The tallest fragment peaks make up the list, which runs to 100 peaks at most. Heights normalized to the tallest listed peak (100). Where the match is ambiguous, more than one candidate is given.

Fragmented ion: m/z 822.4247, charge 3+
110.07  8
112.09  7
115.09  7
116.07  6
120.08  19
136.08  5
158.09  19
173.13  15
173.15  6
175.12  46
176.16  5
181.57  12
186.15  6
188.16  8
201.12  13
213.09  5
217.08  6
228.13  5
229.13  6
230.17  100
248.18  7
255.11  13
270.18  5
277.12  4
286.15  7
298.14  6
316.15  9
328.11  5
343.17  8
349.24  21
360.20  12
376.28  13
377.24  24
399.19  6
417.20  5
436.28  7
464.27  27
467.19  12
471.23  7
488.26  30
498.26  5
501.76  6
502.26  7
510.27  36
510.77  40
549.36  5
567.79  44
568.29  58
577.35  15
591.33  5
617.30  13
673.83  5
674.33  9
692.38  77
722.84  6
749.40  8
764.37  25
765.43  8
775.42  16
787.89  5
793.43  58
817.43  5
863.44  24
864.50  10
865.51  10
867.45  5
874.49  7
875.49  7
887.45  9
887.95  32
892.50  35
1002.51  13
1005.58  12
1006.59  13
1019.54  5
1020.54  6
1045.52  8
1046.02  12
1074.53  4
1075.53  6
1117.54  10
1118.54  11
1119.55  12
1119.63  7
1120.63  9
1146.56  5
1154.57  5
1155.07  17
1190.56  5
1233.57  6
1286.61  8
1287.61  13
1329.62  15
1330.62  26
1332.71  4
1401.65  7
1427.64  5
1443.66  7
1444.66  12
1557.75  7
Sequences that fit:
#1 (+229.16)-FSLDTVINPDDRVFEQGGAR [0.99]
Calculated monoisotopic mass: 2464.2549 Da | Cleavages seen: 16 of 19 | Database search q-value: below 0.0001 | From protein: Iron-sulfur cluster assembly 2 homolog, mitochondrial (Isca2, Q9DCB8) | Protein's organism: Mus musculus | Measured neutral mass: 2464.252 Da | Order taken from the database: P9-D10, G17-A19
Matched peaks:
230.17 intact tag
692.38 b4
793.43 b5
568.29 y10^2+i
175.12 y1
567.79 y10^2
510.77 y9^2+i
510.27 y9^2
892.50 b6
488.26 y5
464.27 b2
764.37 y7
377.24 b1
863.44 y8
349.24 a1
158.09 y1-NH3
120.08 imm. F
775.42 b5-H2O
577.35 b3
173.13 SL-CO internal
1329.62 y12-NH3
617.30 y6
201.12 SL internal
1002.51 y9-NH3
1006.59 b7+i
360.20 y4
1119.55 y10-NH3+2i
1444.66 y13-NH3+i
1005.58 b7
1118.54 y10-NH3+i
1117.54 y10-NH3
865.51 a6+i
864.50 a6
316.15 SLD internal
887.45 y16^2
765.43 a5
343.17 y4-NH3
875.49 b6-H2O+i
874.49 b6-H2O
471.23 y5-NH3
436.28 a2
1443.66 y13-NH3
112.09 imm. R-NH3
1119.63 b8
286.15 y3-NH3
1020.54 y9+i
298.14 SLD-H2O internal
217.08 DT internal
501.76 y9-NH3^2
229.13 y2-NH3
549.36 a3
673.83 y12^2
1019.54 y9
417.20 SLDT internal
213.09 PD internal
228.13 IN internal
328.11 PDD internal
277.12 FE internal

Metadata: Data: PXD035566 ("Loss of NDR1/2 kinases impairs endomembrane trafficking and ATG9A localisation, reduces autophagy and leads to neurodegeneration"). Species of origin: Mus musculus. Experimental condition: strain: C57BL/6J background; material: hippocampus; time: postnatal day 20; extract: total proteome (phospho-enrichment flow-through), high-pH reversed-phase fraction; tmt mix: 5 control and 5 Ndr1/2 double knockout hippocampi; fraction: high-pH fraction 4. The digesting enzyme was trypsin. MS2 spectra: HCD, acquired on Orbitrap Eclipse.